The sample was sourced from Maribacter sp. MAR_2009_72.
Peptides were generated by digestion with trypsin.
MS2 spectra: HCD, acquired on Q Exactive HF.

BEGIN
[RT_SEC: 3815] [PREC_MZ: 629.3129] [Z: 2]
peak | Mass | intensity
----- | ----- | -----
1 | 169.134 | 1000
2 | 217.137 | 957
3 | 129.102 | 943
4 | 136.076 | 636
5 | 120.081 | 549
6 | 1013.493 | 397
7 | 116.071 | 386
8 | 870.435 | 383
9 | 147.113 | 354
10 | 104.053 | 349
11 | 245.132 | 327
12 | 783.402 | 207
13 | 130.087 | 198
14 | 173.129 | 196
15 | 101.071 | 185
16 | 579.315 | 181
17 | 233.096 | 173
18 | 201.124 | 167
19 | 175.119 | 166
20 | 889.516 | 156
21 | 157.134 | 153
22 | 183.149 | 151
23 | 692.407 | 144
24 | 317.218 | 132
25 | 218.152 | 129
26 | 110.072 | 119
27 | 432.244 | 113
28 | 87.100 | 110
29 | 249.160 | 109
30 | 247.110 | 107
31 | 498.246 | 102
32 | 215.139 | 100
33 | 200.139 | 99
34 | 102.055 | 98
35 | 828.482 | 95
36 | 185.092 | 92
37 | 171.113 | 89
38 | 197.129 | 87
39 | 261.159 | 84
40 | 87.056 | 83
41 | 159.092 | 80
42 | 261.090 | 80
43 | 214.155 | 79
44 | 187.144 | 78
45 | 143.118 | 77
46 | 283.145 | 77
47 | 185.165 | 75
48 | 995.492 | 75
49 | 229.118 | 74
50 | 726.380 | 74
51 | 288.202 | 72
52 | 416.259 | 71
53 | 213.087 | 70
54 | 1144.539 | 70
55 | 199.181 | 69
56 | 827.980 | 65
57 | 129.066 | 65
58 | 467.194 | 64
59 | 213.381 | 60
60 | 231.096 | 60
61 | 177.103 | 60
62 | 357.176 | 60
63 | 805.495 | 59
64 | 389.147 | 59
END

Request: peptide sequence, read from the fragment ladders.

The precursor is at m/z 629.3129, its charge is 2+, and its neutral mass is 1256.611 Da.

The y ladder begins at 19.018 (water plus a proton) and is read from the C-terminus:
y1 147.113: +128.095 = K
y2 218.152: +71.039 = A
y3 317.218: +99.066 = V
y4 432.244: +115.026 = D
y5 579.315: +147.071 = F
y6 726.380: +147.065 = F
y7 783.402: +57.022 = G
y8 870.435: +87.033 = S
y9 1013.493: +143.058 = E(+14.02)
y10 1144.539: +131.046 = M
How far from the last y ion to MH+? 113.08 = L/I

So the match is LME(+14.02)SGFFDVAK, and its mass works out to 1256.611 Da. Caveat: nothing in these steps tells L from I.

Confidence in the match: strong, 90%
Matched peaks: [(104.053, "immonium M"), (120.081, "immonium F"), (129.102, "y1-H2O"), (130.087, "y1-NH3"), (143.118, "internal VA-CO"), (147.113, "y1"), (171.113, "internal VA"), (200.139, "y2-H2O"), (201.124, "y2-NH3"), (213.087, "internal E(+14.02)S-H2O"), (217.137, "a2"), (218.152, "y2"), (231.096, "internal E(+14.02)S"), (245.132, "b2"), (317.218, "y3"), (432.244, "y4"), (467.194, "internal GFFD"), (498.246, "y9-H2O++"), (579.315, "y5"), (726.380, "y6"), (783.402, "y7"), (870.435, "y8"), (995.492, "y9-H2O"), (1013.493, "y9"), (1144.539, "y10")]